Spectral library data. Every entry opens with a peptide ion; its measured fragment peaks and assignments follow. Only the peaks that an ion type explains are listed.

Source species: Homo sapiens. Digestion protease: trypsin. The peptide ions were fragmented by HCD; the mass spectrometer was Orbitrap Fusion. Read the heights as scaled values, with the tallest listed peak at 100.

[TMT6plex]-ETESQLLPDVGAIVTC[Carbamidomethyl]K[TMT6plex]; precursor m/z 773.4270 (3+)
1288.72: 16 y10
1242.65: 6 b9
1191.66: 4 y9
1076.62: 4 y8
1030.56: 68 b7
1013.54: 4 b7-NH3
1002.56: 8 a7
977.56: 25 y7
920.55: 8 y6
917.48: 89 b6
889.48: 13 a6
849.51: 20 y5
804.39: 100 b5
786.39: 12 b5-H2O
776.40: 12 a5
736.42: 64 y4
676.33: 15 b4
658.32: 9 b4-H2O
637.35: 74 y3
636.35: 3 y10-NH3 2+
589.30: 25 b3
561.31: 4 a3
553.29: 7 int. PDVGAI
536.31: 39 y2
460.26: 4 b2
440.21: 21 int. PDVGA
376.28: 25 y1
369.18: 17 int. PDVG
359.21: 7 b1
312.15: 13 int. PDV
242.15: 5 int. QL
230.17: 29 tag ion
228.13: 5 int. VGA
213.09: 57 int. PD
185.09: 7 int. PD-CO
Est. probability: 99%